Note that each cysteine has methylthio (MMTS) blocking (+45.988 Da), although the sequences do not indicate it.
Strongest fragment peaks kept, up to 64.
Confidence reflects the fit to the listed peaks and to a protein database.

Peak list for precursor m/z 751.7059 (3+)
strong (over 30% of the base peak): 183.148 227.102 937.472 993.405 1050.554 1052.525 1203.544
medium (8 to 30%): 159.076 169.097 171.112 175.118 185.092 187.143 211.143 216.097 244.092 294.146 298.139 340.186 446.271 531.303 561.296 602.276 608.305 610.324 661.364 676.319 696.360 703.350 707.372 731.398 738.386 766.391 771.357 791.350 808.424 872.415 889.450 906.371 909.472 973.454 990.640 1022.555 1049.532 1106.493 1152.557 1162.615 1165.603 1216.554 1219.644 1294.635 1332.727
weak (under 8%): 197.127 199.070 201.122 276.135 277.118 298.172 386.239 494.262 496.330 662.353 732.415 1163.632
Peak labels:
y1 +R: 175.118
y4 +SAL: 446.271
y5 +D: 561.296
y6 +D: 676.319
y7 +D: 791.350
y8 +D: 906.371
y9 +S: 993.405
y10 +I: 1106.493
y11 +P: 1203.544
y11++: 602.276
b4: 386.239
b6 +FQ: 661.364
b7 +F: 808.424
b8 +E: 937.472
b9 +I: 1050.554
b2-NH3: 169.097
internal-GT: 159.076
internal-IP-CO: 183.148
internal-TV: 201.122
internal-IP: 211.143
internal-FQ: 276.135
internal-FE: 277.118
internal-EIP: 340.186
Suggested sequence: KGTVFQFEIPISDDDDSALR (99%)
Modifications: none; Formula: C99H153N25O35; Precursor error: -0.1 ppm; Intensity explained: 51%; Backbone bonds with an ion: 13 of 19; Protein: RNases MRP/P 32.9 kDa subunit (POP4, P38336); Residues: 226-245; Precursor neutral mass: 2252.096 Da

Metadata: The sample was prepared from Saccharomyces cerevisiae. Recorded for this sample: material: whole cell lysate, affinity pulldown eluate; medium: YPD; time: mid-exponential phase. Proteins were digested with trypsin. MS instrument: Q Exactive.